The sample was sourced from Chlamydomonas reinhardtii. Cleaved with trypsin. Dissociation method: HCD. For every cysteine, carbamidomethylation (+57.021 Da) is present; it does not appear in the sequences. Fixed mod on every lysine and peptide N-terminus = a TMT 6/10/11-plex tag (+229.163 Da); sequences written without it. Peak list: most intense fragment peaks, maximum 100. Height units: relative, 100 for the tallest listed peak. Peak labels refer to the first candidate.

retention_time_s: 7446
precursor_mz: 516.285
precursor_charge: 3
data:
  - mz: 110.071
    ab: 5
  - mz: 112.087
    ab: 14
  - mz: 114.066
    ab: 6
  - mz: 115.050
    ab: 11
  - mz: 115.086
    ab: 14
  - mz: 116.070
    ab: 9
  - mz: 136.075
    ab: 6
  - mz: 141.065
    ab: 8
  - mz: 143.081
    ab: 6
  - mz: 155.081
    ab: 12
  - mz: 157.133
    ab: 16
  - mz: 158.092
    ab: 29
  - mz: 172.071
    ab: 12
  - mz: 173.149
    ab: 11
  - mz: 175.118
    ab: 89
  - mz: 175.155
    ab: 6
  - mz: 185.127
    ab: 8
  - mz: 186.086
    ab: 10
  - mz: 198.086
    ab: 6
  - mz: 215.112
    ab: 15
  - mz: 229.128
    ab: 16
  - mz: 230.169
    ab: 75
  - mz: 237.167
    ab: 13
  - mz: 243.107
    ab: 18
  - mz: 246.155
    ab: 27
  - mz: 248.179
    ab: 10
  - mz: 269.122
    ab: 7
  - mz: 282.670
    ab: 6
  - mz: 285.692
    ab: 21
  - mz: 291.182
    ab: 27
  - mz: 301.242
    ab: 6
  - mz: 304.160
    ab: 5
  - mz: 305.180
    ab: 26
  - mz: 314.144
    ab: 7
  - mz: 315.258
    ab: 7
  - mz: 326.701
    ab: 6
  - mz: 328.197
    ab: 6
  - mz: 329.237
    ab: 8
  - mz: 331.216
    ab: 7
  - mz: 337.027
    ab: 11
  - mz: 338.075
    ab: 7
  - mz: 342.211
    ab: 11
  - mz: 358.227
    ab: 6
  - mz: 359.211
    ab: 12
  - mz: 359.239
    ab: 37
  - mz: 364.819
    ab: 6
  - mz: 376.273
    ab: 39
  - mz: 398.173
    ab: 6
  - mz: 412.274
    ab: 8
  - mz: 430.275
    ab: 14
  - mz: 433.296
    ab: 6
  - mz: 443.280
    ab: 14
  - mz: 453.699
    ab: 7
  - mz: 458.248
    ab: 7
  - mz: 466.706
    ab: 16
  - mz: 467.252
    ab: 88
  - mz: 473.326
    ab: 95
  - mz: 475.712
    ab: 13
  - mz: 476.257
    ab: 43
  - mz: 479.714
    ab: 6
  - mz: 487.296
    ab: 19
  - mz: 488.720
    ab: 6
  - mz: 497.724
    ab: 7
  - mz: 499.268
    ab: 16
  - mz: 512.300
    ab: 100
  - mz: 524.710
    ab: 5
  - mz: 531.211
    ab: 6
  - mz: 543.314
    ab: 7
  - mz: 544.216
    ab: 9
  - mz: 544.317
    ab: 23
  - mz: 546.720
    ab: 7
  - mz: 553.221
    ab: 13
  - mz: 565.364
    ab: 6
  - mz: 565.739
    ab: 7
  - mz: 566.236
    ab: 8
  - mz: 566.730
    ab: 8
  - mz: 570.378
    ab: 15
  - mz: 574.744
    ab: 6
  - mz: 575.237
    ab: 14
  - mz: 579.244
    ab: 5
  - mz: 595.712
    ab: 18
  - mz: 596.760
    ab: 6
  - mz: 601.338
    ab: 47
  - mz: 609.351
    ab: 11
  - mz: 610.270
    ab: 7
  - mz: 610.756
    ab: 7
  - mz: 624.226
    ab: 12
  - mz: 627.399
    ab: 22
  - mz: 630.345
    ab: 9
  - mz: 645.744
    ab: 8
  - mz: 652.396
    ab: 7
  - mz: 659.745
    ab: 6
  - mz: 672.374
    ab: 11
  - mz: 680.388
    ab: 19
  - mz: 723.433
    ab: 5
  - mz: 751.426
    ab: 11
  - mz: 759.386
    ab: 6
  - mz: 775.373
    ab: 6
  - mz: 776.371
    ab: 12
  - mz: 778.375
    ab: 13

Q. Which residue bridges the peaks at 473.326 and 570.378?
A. Measured gap 97.052 versus residue mass 97.053: a match to proline (P).

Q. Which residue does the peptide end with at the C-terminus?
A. K (lysine).

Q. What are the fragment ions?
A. 230.169 (cleaved tag), 237.167 (y2 2+), 285.692 (y3 2+), 301.242 (a1), 329.237 (b1), 376.273 (y1), 443.280 (b2), 473.326 (y2), 512.300 (b3-H3PO4), 570.378 (y3), 609.351 (b4-H3PO4), 627.399 (y4), 680.388 (b5-H3PO4), 751.426 (b6-H3PO4)

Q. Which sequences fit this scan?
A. VNS(ph)PAAAGPPK
Match confidence: confident